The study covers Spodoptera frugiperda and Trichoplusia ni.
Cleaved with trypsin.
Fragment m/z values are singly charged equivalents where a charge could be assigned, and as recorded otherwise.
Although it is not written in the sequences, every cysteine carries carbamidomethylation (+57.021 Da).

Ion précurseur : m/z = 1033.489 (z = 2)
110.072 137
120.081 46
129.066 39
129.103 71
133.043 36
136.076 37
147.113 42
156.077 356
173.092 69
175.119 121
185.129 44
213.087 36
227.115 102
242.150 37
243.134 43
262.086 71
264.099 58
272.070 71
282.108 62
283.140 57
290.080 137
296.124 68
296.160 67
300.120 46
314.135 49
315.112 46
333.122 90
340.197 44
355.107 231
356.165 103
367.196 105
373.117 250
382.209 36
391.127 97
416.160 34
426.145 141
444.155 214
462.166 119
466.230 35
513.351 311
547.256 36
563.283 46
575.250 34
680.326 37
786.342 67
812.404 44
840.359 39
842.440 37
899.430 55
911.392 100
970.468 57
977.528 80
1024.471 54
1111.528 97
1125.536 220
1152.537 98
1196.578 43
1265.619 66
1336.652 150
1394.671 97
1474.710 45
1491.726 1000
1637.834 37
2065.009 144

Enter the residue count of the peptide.
Peptide length = 19 residues.

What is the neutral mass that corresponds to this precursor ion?
Subtract 1.00728 from the m/z and multiply the result by 2: 2064.963 Da.

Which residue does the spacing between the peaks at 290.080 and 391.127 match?
Taking the difference yields 101.047, in agreement with threonine (T), residue mass 101.048.

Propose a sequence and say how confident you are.
1) ECTALPPTAPSECALQLAH 0.99

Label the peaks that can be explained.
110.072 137 immonium H
120.081 46 ?
129.066 39 ?
129.103 71 ?
133.043 36 immonium C(cam)
136.076 37 ?
147.113 42 ?
156.077 356 y1
173.092 69 internal-TA
175.119 121 ?
185.129 44 internal-AL
213.087 36 ?
227.115 102 y2
242.150 37 internal-LQ
243.134 43 ?
262.086 71 a2
264.099 58 ?
272.070 71 b2-H2O
282.108 62 ?
283.140 57 ?
290.080 137 b2
296.124 68 internal-PSE-H2O
296.160 67 internal-PPT
300.120 46 ?
314.135 49 internal-PSE
315.112 46 internal-CTA-H2O
333.122 90 internal-CTA
340.197 44 y3
355.107 231 ?
356.165 103 ?
367.196 105 internal-PPTA
373.117 250 b3-H2O
382.209 36 ?
391.127 97 b3
416.160 34 ?
426.145 141 ?
444.155 214 b4-H2O
462.166 119 b4
466.230 35 ?
513.351 311 ?
547.256 36 a5
563.283 46 ?
575.250 34 b5
680.326 37 ?
786.342 67 ?
812.404 44 y7
840.359 39 ?
842.440 37 ?
899.430 55 ?
911.392 100 ?
970.468 57 ?
977.528 80 ?
1024.471 54 p-H2O++
1111.528 97 ?
1125.536 220 b11
1152.537 98 ?
1196.578 43 y11
1265.619 66 ?
1336.652 150 ?
1394.671 97 y13
1474.710 45 y14-NH3
1491.726 1000 y14
1637.834 37 ?
2065.009 144 ?